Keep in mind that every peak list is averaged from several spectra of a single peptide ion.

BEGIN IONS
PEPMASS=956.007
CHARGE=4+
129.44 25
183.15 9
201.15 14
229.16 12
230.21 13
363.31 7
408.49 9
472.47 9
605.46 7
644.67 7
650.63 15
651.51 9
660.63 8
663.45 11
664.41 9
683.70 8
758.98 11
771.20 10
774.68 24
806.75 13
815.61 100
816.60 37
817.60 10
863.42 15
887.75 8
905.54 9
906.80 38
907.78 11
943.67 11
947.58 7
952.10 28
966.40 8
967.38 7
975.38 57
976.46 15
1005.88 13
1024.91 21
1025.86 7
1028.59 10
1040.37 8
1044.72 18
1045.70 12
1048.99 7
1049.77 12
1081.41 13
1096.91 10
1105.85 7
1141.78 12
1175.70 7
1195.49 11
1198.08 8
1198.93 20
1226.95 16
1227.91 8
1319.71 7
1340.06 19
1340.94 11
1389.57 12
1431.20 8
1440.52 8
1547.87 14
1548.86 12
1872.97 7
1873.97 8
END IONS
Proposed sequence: EVVESVRNDFGSIDILVHSLANGPEVTKPLLETSR (confidence 99%)
Formula: C167H274N46O56 | Monoisotopic mass: 3820.0007 Da | Matched intensity: 70% | Residues whose order the peaks leave open: E1-V2, V3-D9, G11-S12, P24-E25, P29-L30, L31-E32, T33-R35
Identified fragments: 201.15 -> a(2)+, 229.16 -> b(2)+, 363.31 -> y(3)+, 408.49 -> y(7)++, 472.47 -> y(8)++, 605.46 -> y(5)+, 650.63 -> y(18)+++, 660.63 -> b(12)++, 683.70 -> y(19)+++, 758.98 -> y(21)+++, 771.20 -> y(14)++, 774.68 -> b(14)++, 806.75 -> y(15)++, 815.61 -> y(7)+, 816.60 -> y(7)+ 13C, 863.42 -> y(16)++, 906.80 -> y(17)++, 943.67 -> y(8)+, 975.38 -> y(18)++, 1005.88 -> b(18)++, 1024.91 -> y(19)++, 1028.59 -> b(9)+, 1040.37 -> b(19)-H2O++, 1044.72 -> y(9)+, 1045.70 -> y(9)+ 13C, 1048.99 -> b(19)++, 1081.41 -> y(20)++, 1096.91 -> b(20)-H2O++, 1105.85 -> b(20)++, 1175.70 -> b(10)+, 1195.49 -> y(22)++, 1198.08 -> b(22)++, 1226.95 -> b(23)++, 1319.71 -> b(12)+, 1340.06 -> b(25)++, 1389.57 -> b(26)++, 1547.87 -> b(14)+, 1548.86 -> b(14)+ 13C, 1872.97 -> b(17)+, 1873.97 -> b(17)+ 13C

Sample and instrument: Origin (species): Zea mays. Peptide fragmentation: HCD. Fragments were measured at unit resolution, so match them within 0.5 m/z.